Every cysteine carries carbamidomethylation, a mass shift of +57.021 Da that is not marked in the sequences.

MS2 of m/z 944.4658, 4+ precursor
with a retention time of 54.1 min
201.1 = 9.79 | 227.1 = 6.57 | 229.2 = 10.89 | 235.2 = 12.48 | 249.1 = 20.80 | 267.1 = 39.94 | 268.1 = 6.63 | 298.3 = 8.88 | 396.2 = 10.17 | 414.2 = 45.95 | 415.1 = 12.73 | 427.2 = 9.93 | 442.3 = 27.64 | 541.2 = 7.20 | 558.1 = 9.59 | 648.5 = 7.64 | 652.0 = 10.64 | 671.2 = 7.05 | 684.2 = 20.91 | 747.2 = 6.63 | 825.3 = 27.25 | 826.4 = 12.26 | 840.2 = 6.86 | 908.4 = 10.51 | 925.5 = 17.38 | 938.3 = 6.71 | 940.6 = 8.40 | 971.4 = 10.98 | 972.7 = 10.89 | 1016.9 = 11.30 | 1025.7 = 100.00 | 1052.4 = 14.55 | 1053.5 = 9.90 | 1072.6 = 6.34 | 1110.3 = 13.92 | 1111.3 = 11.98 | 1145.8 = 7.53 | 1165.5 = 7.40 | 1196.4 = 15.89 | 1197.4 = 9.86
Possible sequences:
  EHFPEAEMIAGTATAGIPHAALAADHLNLPMCYVR (90%)
PTMs: only the fixed ones
Molecular formula: C166H256N46O49S3
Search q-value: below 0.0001
Protein match: Orotate phosphoribosyltransferase (pyrE, P25972)
Residues: 66-100
Neutral mass: 3773.834 Da
Order not fixed by the main ion series: E1-H2, P4-E7, I9-A13, G16-H26, P30-R35
Ion assignments: b3 = 414.2, b2 = 267.1, y6 = 825.3, b2-H2O = 249.1, y22^2 = 1196.4, y8 = 1052.4, y20^2 = 1110.3, b3 isotope = 415.1, y6 isotope = 826.4, b8 = 971.4, b27^3 or y16^2 = 908.4, b3-H2O = 396.2, y8 isotope = 1053.5, y21^2 = 1145.8, y9 = 1165.5, b7 = 840.2, y7 = 938.3, y19-H2O^2 = 1072.6

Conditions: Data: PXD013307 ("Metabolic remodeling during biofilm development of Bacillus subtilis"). Origin (species): Bacillus subtilis subsp. subtilis NCIB 3610 = ATCC 6051 = DSM 10. Experimental condition: strain: NCIB 3610; material: pellicle biofilm cells; time: 28 h. Digestion of the proteins employed trypsin. The method of fragmentation was HCD. Fragment masses are of low resolution, good to about 0.5 m/z.